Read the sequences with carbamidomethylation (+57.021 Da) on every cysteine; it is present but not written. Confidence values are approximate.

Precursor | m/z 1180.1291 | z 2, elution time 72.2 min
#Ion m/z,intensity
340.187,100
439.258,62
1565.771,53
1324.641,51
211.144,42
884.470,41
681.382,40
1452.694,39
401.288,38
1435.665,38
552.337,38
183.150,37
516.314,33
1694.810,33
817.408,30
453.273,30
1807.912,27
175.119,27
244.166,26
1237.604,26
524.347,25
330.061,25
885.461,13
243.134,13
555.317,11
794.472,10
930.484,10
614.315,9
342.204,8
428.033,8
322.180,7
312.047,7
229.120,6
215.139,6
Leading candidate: IPLEVLEIQSGSYLGEDDIIR
Confidence: confident, 98%
Close rivals: nothing close
Molecular formula: C105H171N25O36 | Monoisotopic mass: 2358.2319 Da | Precursor mass error: +5.0 ppm | Matched intensity: 86% | Cleavages seen: 13 of 20 | Residues whose order the peaks leave open: I1-P2, L3-E4, G11-Y13, G15-D17
Fragment annotation:
175.119,y(1)
183.150,a(2)
211.144,b(2)
215.139,int(LE-CO)
229.120,int(EV)
243.134,int(LE)
340.187,int(PLE)
342.204,int(LEV)
401.288,y(3)
439.258,int(PLEV)
453.273,b(4)
516.314,y(4)
524.347,a(5)
552.337,b(5)
614.315,y(5)-NH3
681.382,int(PLEVLE)
794.472,b(7)
817.408,y(7)
930.484,y(8)
1237.604,y(11)
1324.641,y(12)
1435.665,y(13)-NH3
1452.694,y(13)
1565.771,y(14)
1694.810,y(15)
1807.912,y(16)

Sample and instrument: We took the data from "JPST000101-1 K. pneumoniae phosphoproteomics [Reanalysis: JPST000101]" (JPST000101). The sample was taken from Klebsiella pneumoniae. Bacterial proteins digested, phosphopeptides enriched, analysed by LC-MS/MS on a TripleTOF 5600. Experimental condition: extract: phosphopeptide enrichment. The digestion used trypsin. Tandem mass spectra were obtained on TripleTOF 5600.